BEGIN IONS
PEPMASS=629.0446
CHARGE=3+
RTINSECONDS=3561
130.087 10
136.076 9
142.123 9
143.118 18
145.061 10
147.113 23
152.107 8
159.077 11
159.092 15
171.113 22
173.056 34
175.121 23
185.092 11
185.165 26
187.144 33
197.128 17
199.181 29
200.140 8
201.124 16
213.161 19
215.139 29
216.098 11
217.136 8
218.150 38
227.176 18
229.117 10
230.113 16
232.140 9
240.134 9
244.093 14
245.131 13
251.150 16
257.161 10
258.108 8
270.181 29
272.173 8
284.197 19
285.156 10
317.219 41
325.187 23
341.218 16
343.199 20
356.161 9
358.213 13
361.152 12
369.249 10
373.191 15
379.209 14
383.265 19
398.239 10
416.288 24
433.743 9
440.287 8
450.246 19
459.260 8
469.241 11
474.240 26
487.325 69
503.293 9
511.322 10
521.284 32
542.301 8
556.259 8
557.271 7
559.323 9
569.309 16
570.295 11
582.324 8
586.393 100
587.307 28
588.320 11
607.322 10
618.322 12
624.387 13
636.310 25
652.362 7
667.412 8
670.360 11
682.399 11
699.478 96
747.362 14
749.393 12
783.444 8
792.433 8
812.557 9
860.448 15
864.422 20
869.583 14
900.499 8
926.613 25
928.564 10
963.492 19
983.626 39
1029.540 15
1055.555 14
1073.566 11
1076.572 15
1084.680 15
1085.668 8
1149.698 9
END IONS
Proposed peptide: LTQMLLTTGGGLLVAVVAK (almost certain)
Modified residues: none
Formula: C85H153N21O24S
Theoretical neutral mass: 1884.1118 Da
Mass error: +0.1 ppm
Intensity explained: 62%
Species: Frankia alni
Order not shown by the fragments: L1-T2, L5-T7
Fragment matches: 130.087 (y1-NH3), 143.118 (internal-GL-CO), 147.113 (y1), 159.077 (internal-TG), 171.113 (internal-GL), 185.165 (internal-LV-CO), 187.144 (a2), 197.128 (b2-H2O), 199.181 (internal-LL-CO), 200.140 (y2-H2O), 201.124 (y2-NH3), 213.161 (internal-LV), 215.139 (b2), 216.098 (internal-TGG), 217.136 (internal-ML-CO), 218.150 (y2), 227.176 (internal-LL), 230.113 (internal-TQ), 245.131 (internal-ML), 270.181 (internal-VAV), 284.197 (internal-GLL), 285.156 (internal-GGGL), 317.219 (y3), 325.187 (b3-H2O), 341.218 (internal-GGLL), 343.199 (b3), 358.213 (internal-MLL), 361.152 (internal-TQM), 369.249 (internal-VAVV), 373.191 (internal-QML), 383.265 (internal-GLLV), 416.288 (y4), 474.240 (b4), 487.325 (y5), 569.309 (b5-H2O), 570.295 (b5-NH3), 586.393 (y6), 682.399 (b6-H2O), 699.478 (y7), 783.444 (b7-H2O), 812.557 (y8), 869.583 (y9), 926.613 (y10), 983.626 (y11), 1055.555 (b11-H2O), 1073.566 (b11), 1084.680 (y12)
Probable second peptide in the scan: DGAEWIHLVDLDAAFGR [z=3] - 173.056 (b2), 175.121 (y1), 232.140 (y2), 244.093 (b3), 379.209 (y3), 450.246 (y4), 521.284 (y5), 636.310 (y6), 749.393 (y7), 864.422 (y8), 963.492 (y9), 1076.572 (y10)

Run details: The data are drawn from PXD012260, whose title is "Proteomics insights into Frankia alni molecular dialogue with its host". The sample was taken from Frankia alni ACN14a. Experimental condition: strain: ACN14a. Protease used: trypsin. Note that the instrument was Q Exactive.